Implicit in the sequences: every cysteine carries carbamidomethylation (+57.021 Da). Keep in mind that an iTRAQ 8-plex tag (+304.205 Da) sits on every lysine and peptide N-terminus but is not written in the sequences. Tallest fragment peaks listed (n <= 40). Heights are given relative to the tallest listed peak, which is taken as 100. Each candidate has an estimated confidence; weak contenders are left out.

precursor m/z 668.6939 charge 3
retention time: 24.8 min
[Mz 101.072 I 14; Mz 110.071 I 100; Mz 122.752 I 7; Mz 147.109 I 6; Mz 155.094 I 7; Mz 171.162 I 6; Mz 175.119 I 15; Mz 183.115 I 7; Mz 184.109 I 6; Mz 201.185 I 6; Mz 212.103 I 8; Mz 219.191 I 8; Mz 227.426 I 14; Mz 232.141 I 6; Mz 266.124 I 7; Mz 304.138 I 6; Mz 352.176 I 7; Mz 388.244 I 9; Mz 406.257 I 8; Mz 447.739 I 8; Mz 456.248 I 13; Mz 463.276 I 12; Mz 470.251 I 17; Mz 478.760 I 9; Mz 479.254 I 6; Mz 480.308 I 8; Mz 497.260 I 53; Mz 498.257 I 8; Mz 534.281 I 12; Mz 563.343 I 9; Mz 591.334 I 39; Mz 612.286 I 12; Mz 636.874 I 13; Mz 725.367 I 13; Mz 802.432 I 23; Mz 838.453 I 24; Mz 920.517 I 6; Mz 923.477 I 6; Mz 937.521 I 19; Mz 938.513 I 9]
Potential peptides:
1. TGQPNHQVLLDGAHGR 99%
PTMs: only the fixed ones
Formula: C78[13C]7H138N29[15N]O26
Precursor mass error: -0.3 ppm
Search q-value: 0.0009
Fragment assignments: 175.119: y1, 232.141: y2, 497.260: y5, 612.286: y6, 725.367: y7, 838.453: y8, 937.521: y9, 406.257: b1, 463.276: b2, 591.334: b3, 802.432: b5, 470.251: b6++, 534.281: b7++, 352.176: y3-NH3, 563.343: a3, 184.109: PN-CO internal, 212.103: PN internal, 266.124: HQ internal, 101.072: imm. Q, 110.071: imm. H

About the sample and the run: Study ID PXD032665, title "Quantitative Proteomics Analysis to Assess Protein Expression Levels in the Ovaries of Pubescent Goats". Species of origin: Capra hircus. Experimental condition: strain: Anhui white goat; material: ovary; itraq mix: prepubertal and pubertal ovaries. Protease for the digest: trypsin. Instrument: Q Exactive HF.